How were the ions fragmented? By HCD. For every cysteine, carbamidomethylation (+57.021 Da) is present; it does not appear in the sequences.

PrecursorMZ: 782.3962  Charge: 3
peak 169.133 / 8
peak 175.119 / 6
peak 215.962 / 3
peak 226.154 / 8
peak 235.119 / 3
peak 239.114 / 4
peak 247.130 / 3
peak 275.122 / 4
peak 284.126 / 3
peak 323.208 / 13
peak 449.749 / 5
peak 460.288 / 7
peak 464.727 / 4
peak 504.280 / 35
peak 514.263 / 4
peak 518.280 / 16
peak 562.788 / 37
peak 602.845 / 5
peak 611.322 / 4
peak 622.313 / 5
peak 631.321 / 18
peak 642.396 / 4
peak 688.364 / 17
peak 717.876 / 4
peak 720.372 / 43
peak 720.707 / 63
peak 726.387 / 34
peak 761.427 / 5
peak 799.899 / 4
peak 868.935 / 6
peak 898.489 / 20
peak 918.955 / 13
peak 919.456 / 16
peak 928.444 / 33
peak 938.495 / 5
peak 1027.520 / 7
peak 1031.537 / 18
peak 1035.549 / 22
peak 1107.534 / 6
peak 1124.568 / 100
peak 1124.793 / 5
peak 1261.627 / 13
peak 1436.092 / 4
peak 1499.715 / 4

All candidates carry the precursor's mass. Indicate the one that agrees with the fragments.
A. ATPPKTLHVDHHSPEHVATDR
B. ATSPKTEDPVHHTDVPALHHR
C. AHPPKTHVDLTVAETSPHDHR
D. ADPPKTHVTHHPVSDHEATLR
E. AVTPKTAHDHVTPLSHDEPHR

Select D (ADPPKTHVTHHPVSDHEATLR).

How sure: high
Ions assigned: 175.119 -> y1+, 460.288 -> y4+, 726.387 -> y6+, 928.444 -> y8+, 464.727 -> y8++, 1027.520 -> y9+, 514.263 -> y9++, 1124.568 -> y10+, 562.788 -> y10++, 1261.627 -> y11+, 631.321 -> y11++, 1499.715 -> y13+, 799.899 -> y14++, 918.955 -> y16++, 1031.537 -> y18++, 720.372 -> y19+++, 284.126 -> b3+, 611.322 -> b11++, 1107.534 -> y10-NH3+, 622.313 -> y11-H2O++, 226.154 -> internal PK, 235.119 -> internal HP, 239.114 -> internal TH, 323.208 -> internal PPK, 720.707 -> y19+++ isotope, 919.456 -> y16++ isotope